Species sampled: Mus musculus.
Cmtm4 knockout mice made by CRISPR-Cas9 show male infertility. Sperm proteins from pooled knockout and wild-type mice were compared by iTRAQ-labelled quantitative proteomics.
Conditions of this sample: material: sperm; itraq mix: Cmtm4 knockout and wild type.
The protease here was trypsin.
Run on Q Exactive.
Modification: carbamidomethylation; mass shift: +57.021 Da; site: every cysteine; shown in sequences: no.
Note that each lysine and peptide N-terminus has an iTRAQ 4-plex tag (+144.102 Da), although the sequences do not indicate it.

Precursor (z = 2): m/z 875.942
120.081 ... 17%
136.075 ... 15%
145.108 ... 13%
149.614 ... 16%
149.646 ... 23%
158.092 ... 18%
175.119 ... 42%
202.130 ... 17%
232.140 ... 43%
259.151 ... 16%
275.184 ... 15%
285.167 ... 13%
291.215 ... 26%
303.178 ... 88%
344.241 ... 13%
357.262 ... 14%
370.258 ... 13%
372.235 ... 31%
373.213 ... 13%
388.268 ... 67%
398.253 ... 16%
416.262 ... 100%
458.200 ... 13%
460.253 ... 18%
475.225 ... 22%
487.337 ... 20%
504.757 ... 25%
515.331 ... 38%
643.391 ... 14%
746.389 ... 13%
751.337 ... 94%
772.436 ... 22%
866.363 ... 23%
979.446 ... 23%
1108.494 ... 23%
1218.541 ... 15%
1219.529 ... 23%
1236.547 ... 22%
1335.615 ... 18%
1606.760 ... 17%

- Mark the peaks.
  120.081 F immonium
145.108 intact tag
158.092 y1-NH3
175.119 y1
202.130 b1
232.140 y2
275.184 a2
285.167 b2-H2O
303.178 b2
388.268 a3
398.253 b3-H2O
416.262 b3
458.200 y4-NH3
475.225 y4
487.337 a4
515.331 b4
643.391 b5
751.337 y6
772.436 b6
866.363 y7
979.446 y8
1108.494 y9
1218.541 y10-H2O
1219.529 y10-NH3
1236.547 y10
1335.615 y11

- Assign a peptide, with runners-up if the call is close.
  GTLVQELDFENEGR
Confidence in the match: very high

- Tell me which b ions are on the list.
  b1, b2, b3, b4, b5 and b6.

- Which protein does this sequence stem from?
  Uncharacterized aarF domain-containing protein kinase 5 (Adck5, Q80V03), residues 270 to 283.